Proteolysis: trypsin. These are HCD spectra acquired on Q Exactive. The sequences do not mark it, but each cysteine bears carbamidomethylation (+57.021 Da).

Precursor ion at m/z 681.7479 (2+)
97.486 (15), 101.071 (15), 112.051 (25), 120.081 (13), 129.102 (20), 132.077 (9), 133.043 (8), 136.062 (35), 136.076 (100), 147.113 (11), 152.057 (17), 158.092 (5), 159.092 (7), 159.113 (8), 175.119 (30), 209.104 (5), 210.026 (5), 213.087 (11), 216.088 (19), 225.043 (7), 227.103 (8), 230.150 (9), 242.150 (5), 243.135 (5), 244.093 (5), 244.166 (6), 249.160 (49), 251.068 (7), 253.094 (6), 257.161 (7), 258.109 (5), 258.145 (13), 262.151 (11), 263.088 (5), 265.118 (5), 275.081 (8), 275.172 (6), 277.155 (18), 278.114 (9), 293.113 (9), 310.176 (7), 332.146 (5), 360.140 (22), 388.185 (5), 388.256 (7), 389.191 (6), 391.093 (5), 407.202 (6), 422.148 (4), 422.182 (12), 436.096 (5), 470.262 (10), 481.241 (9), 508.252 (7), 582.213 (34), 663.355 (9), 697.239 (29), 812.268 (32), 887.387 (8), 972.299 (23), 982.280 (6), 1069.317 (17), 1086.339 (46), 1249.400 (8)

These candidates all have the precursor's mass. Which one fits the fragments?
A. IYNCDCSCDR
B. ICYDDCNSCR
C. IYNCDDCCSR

C fits best. For the b and y ions, the match counts are 7 for A, 3 for B and 10 for C.

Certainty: 0.99
Matched peaks:
mz,ion
133.043,Imm-C(cam)
136.076,Imm-Y
158.092,y1-NH3
175.119,y1
249.160,a2
262.151,y2
275.081,int NC
277.155,b2
278.114,int YN
391.093,int CDD
422.182,y3
436.096,int DCC
582.213,y4
697.239,y5
812.268,y6
972.299,y7
1069.317,y8-NH3
1086.339,y8
1249.400,y9